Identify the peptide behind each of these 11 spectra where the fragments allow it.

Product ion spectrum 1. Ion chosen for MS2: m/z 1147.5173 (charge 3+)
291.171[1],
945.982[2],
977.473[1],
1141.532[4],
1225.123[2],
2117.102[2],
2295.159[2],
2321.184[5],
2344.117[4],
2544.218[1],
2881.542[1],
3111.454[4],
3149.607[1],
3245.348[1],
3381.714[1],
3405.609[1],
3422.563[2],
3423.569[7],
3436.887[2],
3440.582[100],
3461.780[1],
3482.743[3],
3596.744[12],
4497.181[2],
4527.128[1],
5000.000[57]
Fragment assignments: 1141.53 parent-H2O+++
Call: [Carbamidomethyl]-EAENC[Carbamidomethyl]DC[Carbamidomethyl]LQGFQVC[Carbamidomethyl]HSLGGGTGSGMGTLLISK (prob. 10%); EAENC[Carbamidomethyl]DC[Carbamidomethyl]LQGFQVC[Carbamidomethyl]HSLGGGTGSGMGTLLISK[Carbamidomethyl] (prob. 5%); EAENC[Carbamidomethyl]DC[Carbamidomethyl]LQGFQVC[Carbamidomethyl]H[Carbamidomethyl]SLGGGTGSGMGTLLISK (prob. 5%)

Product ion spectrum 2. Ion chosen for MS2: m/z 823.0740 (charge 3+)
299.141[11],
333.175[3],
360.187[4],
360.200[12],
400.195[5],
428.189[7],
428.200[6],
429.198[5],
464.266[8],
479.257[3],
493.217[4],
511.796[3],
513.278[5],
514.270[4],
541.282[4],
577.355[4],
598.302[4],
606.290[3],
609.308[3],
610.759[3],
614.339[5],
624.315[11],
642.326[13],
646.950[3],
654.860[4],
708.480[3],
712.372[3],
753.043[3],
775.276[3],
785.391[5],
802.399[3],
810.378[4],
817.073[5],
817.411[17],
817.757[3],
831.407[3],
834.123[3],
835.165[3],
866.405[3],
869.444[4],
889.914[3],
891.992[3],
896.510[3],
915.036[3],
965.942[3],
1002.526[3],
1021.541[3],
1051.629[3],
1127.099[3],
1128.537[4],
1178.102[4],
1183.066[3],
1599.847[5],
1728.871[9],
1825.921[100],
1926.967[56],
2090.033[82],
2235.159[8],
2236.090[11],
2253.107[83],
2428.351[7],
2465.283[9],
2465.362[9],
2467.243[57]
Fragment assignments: 464.27 y4+; 577.36 y5+; 1021.54 y9+; 1599.85 y13+; 1728.87 y14+; 1825.92 y15+; 1926.97 y16+; 2090.03 y17+; 2253.11 y18+; 785.39 y19+++; 541.28 b4+; 642.33 b5+; 2236.09 y18-NH3+; 360.20 b3-H2O+; 624.32 b5-H2O+; 513.28 a4+; 817.07 parent-H2O+++; 817.41 parent-NH3+++; 2467.24 parent+; 428.19 int TYY
Call: LTYYTPEYETK[Carbamidomethyl]DTDILAAFR (prob. 25%); LTYYTPEYE[Carbamidomethyl]TKDTDILAAFR (prob. 10%)

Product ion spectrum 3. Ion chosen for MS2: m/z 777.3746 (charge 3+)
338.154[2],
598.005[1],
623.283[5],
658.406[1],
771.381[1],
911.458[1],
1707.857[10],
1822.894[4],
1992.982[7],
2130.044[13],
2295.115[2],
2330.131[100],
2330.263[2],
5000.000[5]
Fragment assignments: 1707.86 y15+; 1992.98 y18+; 2130.04 y19+; 623.28 b6+; 771.38 parent-H2O+++
Call: AEHGIDPTGRYTGDSDLQLER (prob. 60%)

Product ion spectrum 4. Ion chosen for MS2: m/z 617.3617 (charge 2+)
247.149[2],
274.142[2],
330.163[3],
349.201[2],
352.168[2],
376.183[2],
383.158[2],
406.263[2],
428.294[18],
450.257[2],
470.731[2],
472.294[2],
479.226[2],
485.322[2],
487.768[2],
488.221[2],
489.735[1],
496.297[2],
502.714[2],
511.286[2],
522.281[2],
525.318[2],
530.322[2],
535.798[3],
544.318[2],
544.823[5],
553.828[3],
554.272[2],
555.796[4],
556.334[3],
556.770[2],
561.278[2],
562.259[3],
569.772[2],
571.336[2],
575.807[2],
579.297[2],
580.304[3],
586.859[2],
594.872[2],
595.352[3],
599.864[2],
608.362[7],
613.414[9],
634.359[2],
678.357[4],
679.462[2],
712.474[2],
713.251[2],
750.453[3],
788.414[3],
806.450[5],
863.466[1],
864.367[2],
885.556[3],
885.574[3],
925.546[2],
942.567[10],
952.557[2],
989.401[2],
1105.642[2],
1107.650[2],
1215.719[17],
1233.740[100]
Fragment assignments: 428.29 y4+; 942.57 y8+; 1105.64 y9+; 678.36 b5+; 806.45 b6+; 487.77 b8++; 544.32 b9++; 925.55 y8-NH3+; 376.18 b3-NH3+; 561.28 b4-H2O+; 562.26 b4-NH3+; 535.80 b9-NH3++; 608.36 parent-H2O++; 1233.74 parent+
Call: KYTE[Carbamidomethyl]VKPALK (prob. 40%); KYTEVK[Carbamidomethyl]PALK (prob. 30%)

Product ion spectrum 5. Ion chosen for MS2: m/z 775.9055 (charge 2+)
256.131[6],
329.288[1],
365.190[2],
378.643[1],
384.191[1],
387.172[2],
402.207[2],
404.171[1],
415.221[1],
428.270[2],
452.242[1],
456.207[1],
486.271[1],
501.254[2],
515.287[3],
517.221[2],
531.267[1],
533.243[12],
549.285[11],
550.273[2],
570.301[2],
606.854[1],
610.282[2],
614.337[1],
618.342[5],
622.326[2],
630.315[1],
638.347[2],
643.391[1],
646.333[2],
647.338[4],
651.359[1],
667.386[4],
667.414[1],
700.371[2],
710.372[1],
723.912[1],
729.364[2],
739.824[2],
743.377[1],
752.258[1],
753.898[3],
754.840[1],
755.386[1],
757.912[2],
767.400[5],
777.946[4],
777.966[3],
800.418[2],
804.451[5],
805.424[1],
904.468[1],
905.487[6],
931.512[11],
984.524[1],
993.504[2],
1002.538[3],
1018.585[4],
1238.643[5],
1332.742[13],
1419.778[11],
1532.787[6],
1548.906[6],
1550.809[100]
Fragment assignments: 365.19 y3+; 549.29 y5+; 804.45 y8+; 905.49 y9+; 1018.59 y10+; 1332.74 y12+; 1419.78 y13+; 710.37 y13++; 533.24 b4+; 646.33 b5+; 931.51 b8+; 1002.54 b9+; 531.27 y5-H2O+; 387.17 b3-NH3+; 729.36 b6-H2O+; 800.42 b7-H2O+; 984.52 b9-H2O+; 767.40 parent-NH3++; 1550.81 parent+; 256.13 int APS; 384.19 int SK[Carbamidomethyl]E-H2O; 402.21 int SK[Carbamidomethyl]E; 415.22 int EITA; 515.29 int SK[Carbamidomethyl]EI
Call: MSK[Carbamidomethyl]EITALAPSSMK (prob. 35%)

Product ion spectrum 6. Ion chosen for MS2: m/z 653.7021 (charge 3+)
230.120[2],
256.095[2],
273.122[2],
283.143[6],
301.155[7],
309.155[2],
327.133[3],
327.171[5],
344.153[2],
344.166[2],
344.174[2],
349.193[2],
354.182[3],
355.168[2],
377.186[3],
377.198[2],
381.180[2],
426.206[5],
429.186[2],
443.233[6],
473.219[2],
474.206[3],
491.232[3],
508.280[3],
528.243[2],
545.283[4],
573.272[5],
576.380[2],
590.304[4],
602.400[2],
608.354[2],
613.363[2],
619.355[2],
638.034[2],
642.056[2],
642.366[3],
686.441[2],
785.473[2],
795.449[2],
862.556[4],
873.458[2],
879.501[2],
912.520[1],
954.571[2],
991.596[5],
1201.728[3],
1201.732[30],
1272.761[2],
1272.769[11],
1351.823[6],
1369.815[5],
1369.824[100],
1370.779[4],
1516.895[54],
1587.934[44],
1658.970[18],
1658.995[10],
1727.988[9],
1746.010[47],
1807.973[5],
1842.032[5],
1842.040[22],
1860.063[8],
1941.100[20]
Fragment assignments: 576.38 y5+; 862.56 y7+; 991.60 y8+; 1201.73 y10+; 1272.76 y11+; 1369.82 y12+; 1516.90 y13+; 1587.93 y14+; 1658.97 y15+; 1746.01 y16+; 1860.06 y17+; 301.16 b3+; 443.23 b5+; 590.30 b6+; 1351.82 y12-H2O+; 785.47 y14-H2O++; 1727.99 y16-H2O+; 1842.03 y17-H2O+; 283.14 b3-H2O+; 354.18 b4-H2O+; 355.17 b4-NH3+; 426.21 b5-NH3+; 573.27 b6-NH3+; 273.12 int NSA; 377.19 int SAAF; 508.28 int PAPIE
Call: VNSAAFPAPIEK[Carbamidomethyl]TISKTK (prob. 70%)

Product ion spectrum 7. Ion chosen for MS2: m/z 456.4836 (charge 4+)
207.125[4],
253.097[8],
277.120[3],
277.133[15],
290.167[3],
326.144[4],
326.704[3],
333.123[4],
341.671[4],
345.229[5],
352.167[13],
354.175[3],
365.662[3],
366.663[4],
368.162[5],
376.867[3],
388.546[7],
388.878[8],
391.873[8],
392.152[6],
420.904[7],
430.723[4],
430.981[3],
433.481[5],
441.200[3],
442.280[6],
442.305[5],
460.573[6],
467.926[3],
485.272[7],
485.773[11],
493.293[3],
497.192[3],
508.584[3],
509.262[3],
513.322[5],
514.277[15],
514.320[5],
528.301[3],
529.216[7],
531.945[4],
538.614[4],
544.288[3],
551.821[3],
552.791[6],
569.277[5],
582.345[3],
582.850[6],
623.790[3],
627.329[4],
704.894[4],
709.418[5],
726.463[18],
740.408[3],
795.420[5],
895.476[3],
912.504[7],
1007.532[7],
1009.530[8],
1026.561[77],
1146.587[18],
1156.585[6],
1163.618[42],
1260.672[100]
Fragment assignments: 345.23 y3+; 442.28 y4+; 513.32 y5+; 912.50 y9+; 485.27 y10++; 1026.56 y11+; 1163.62 y12+; 388.55 y12+++; 1260.67 y13+; 326.70 y6-NH3++; 709.42 y7-NH3+; 895.48 y9-NH3+; 1009.53 y11-NH3+; 1146.59 y12-NH3+; 253.10 int DH; 352.17 int VDH; 388.88 y12+++ isotope
Call: NPVDHPHGGGEGRAPIGR (prob. 90%)
Molecular formula: C76H119N29O24; Precursor error: +3.8 ppm; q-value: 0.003; Order not fixed by the main ion series: N1-H5, G10-R13, I16-R18

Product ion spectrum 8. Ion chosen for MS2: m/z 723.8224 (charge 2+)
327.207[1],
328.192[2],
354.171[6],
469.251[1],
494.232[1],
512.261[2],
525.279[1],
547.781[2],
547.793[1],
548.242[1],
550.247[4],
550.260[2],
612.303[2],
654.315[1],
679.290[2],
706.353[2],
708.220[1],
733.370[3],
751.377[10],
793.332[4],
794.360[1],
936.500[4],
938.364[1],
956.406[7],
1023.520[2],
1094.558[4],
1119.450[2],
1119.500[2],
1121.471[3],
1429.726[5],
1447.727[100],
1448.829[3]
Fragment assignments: 550.25 y5+; 679.29 y6+; 793.33 y7+; 956.41 y8+; 1119.45 y9+; 328.19 b3+; 654.32 b5+; 938.36 y8-H2O+
Call: IN[Deamidated]VYYNEASC[Carbamidomethyl]GR (prob. 85%)
Molecular formula: C61H91N17O22S; Precursor error: +3.9 ppm; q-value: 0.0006; Order not fixed by the main ion series: I1-V3, A8-R12

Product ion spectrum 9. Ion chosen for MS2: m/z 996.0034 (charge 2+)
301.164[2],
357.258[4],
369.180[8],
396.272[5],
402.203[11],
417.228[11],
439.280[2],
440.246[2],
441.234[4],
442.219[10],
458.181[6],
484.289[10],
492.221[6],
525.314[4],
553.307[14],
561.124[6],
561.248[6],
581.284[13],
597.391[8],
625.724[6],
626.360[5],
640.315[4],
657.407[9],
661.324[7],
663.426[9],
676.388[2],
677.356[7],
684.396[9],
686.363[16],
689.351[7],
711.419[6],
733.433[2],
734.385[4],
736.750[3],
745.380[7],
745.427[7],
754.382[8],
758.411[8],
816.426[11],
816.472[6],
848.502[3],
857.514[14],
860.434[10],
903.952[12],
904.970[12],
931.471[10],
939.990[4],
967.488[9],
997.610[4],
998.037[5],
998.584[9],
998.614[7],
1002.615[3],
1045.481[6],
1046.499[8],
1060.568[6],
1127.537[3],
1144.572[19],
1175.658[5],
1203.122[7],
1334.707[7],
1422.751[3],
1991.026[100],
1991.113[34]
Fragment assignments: 440.25 y3+; 745.38 y6+; 816.43 y7+; 1045.48 y9+; 1144.57 y10+; 860.43 y15++; 903.95 y16++; 684.40 b7+; 1060.57 b10+; 581.28 y5-NH3+; 1127.54 y10-NH3+; 553.31 b6-H2O+; 1991.03 parent+
Call: LASLADLYVNDAFGTAH[Carbamidomethyl]R (prob. 35%)

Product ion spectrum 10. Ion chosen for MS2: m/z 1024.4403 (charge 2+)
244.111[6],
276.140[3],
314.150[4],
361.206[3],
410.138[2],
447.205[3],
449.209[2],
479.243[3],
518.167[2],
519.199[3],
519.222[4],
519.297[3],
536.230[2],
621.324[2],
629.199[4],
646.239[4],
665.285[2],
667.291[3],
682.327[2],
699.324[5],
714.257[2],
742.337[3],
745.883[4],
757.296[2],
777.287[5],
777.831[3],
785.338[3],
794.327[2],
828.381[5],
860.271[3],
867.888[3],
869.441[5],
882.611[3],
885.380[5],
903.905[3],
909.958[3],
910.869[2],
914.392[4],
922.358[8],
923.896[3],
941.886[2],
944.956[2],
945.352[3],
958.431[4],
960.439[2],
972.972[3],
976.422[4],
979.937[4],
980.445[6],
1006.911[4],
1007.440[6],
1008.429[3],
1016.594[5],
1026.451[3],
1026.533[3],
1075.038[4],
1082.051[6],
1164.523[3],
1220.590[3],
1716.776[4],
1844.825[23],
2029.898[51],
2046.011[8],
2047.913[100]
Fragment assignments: 699.32 y6+; 885.38 y8+; 960.44 y16++; 518.17 b4+; 646.24 b5+; 922.36 b7+; 785.34 b13++; 1716.78 b14+; 1844.83 b15+; 979.94 b16++; 314.15 y3-H2O+; 519.22 y5-NH3+; 980.45 y9-H2O+; 629.20 b5-NH3+; 914.39 b15-NH3++
Call: QNC[Carbamidomethyl]DQFEKLGEYGFQNA (prob. 75%)

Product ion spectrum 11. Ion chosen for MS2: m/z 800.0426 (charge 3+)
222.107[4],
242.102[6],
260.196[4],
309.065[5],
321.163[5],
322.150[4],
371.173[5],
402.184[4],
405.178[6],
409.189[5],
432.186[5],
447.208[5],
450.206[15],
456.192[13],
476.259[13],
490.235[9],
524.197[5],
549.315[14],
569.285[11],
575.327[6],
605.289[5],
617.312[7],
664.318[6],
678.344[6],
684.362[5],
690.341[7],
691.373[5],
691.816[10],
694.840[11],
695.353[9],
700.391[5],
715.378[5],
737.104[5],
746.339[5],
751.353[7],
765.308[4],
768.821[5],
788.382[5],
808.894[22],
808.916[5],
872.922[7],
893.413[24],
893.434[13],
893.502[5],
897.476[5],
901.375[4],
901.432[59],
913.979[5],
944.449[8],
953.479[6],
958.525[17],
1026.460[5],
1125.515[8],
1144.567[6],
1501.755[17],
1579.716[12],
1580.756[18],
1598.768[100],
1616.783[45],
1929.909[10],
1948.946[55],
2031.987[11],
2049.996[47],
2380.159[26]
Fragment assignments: 260.20 y2+; 897.48 y7+; 694.84 y11++; 1501.76 y12+; 1616.78 y13+; 808.89 y13++; 872.92 y14++; 901.43 y15++; 1948.95 y16+; 2050.00 y17+; 450.21 b5+; 1598.77 y13-H2O+; 2031.99 y17-H2O+; 432.19 b5-H2O+; 405.18 int EQF
Call: GAGYTFGQDISEQFNH[Carbamidomethyl]TNNLK (prob. 35%)

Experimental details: The sample comes from Arabidopsis thaliana. Seedling proteins extracted in sucrose/Tris buffer, anti-GFP magnetic bead immunoprecipitation, DTT reduction, iodoacetamide alkylation, trypsin digestion; Easy-nLC 1200 coupled to timsTOF Pro LC-MS/MS. Conditions of this sample: material: seedlings; time: 10 days; extract: anti-GFP immunoprecipitation. Digestion: trypsin. The instrument was timsTOF Pro, and the fragmentation method was CID.